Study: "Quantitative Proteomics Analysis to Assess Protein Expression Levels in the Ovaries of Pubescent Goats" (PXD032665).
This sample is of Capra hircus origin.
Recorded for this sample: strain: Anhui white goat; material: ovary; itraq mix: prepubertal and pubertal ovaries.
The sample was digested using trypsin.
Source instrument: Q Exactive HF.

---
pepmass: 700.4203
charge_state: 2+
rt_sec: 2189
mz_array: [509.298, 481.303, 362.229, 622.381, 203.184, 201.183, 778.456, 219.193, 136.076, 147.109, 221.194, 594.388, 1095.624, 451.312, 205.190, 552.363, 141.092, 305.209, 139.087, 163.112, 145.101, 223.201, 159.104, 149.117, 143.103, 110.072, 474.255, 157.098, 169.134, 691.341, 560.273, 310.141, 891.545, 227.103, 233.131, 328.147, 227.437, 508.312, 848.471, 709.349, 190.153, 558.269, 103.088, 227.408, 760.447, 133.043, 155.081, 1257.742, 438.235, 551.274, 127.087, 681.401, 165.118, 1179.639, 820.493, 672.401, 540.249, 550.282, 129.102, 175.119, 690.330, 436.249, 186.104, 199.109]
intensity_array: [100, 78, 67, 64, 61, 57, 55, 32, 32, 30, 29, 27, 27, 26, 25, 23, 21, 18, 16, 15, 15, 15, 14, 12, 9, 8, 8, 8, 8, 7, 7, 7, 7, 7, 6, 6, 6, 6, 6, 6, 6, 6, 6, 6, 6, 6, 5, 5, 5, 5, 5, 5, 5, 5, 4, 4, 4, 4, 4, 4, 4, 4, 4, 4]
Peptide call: (+304.21)-GFLPETK(+304.21) [0.99]
Mods: an iTRAQ 8-plex tag on the N-terminus and an iTRAQ 8-plex tag on K7
Chemical formula: C51[13C]14H106N14[15N]2O17
Error: -5.1 ppm
Intensity explained: 46%
Bond coverage: 6 of 6
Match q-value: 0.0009
Precursor neutral mass: 1398.826 Da
Fragment matches: 451.31 is y1, 552.36 is y2, 681.40 is y3, 778.46 is y4, 891.55 is y5, 362.23 is b1, 509.30 is b2, 622.38 is b3, 848.47 is b5, 760.45 is y4-18, 481.30 is a2, 594.39 is a3, 227.10 is int PE, 328.15 is int PET, 305.21 is cleaved tag